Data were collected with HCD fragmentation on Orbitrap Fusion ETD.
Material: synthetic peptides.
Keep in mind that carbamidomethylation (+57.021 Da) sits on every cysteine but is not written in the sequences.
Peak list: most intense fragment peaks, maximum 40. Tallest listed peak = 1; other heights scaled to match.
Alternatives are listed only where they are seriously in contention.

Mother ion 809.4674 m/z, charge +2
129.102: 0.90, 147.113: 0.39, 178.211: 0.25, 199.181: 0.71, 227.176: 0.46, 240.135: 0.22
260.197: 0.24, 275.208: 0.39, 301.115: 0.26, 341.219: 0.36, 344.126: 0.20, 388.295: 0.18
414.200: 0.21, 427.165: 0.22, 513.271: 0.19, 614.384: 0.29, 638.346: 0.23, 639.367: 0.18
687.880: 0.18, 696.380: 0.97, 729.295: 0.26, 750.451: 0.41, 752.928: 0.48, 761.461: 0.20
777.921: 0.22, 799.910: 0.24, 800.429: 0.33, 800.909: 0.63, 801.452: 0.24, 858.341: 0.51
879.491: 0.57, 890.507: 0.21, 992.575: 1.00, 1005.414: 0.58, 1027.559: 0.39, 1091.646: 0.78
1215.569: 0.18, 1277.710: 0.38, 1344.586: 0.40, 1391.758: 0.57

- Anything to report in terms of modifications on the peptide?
  None.

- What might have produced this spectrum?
  ILNGEVLESFQKLK
Est. probability: 99%

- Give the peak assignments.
  147.113  y1
260.197  y2
388.295  y3
750.451  y6
879.491  y7
992.575  y8
1091.646  y9
1277.710  y11
639.367  y11(2+)
1391.758  y12
696.380  y12(2+)
752.928  y13(2+)
227.176  b2
341.219  b3
129.102  y1-H2O
199.181  a2
301.115  internal NGE
414.200  internal LNGE

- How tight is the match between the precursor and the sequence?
  The calculated value is m/z 809.4642, and the resulting error is +4.0 ppm.

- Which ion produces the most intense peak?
  The peak at m/z 992.575 belongs to y8, i.e. the last 8 residues (LESFQKLK), charge 1+.

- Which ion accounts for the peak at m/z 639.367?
  For m/z 639.367, the assignment is y11(2+): the last 11 residues (GEVLESFQKLK), charge 2+.

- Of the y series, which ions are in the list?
  y1, y2, y3, y6, y7, y8, y9, y11, y12 and y13.